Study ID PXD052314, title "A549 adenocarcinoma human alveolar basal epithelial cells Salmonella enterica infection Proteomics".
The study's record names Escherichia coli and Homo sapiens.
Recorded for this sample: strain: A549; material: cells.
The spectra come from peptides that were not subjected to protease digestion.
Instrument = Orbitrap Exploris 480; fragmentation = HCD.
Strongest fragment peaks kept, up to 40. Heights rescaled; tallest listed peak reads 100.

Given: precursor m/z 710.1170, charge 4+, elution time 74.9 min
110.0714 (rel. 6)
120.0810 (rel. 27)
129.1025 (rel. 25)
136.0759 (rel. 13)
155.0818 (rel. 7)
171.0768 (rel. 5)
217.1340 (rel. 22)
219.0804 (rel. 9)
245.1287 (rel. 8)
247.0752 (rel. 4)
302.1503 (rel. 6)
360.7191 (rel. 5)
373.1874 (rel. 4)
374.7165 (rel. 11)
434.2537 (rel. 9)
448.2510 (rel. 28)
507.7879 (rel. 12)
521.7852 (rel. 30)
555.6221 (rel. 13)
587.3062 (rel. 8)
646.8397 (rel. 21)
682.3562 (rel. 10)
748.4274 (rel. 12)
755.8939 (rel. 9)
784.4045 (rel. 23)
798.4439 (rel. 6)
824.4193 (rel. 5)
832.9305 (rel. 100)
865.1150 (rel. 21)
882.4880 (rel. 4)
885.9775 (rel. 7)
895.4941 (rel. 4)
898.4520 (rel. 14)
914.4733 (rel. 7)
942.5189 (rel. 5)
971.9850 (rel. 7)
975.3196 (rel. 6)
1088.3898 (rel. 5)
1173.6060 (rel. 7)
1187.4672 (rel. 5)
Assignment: PFPRLHFFMPGFAPLTSRGSQQYR [0.90]
Calculated mass: 2836.4384 Da
Matched intensity: 79%
Cleavages seen: 9 of 23
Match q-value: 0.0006
Fragment matches: 110.0714 is H immonium | 120.0810 is F immonium | 136.0759 is Y immonium | 155.0818 is int. PG | 217.1340 is a2 | 245.1287 is b2 | 302.1503 is int. PGF | 373.1874 is int. PGFA | 374.7165 is b6 2+ | 448.2510 is b7 2+ | 521.7852 is b8 2+ | 555.6221 is y15 3+ | 587.3062 is b9 2+ | 646.8397 is y11 2+ | 682.3562 is y12 2+ | 748.4274 is b6 | 755.8939 is y13 2+ | 784.4045 is y14 2+ | 798.4439 is int. PRLHFF | 824.4193 is y15-NH3 2+ | 832.9305 is y15 2+ | 865.1150 is y22 3+ | 895.4941 is b7 | 898.4520 is y16 2+ | 971.9850 is y17 2+ | 1173.6060 is b9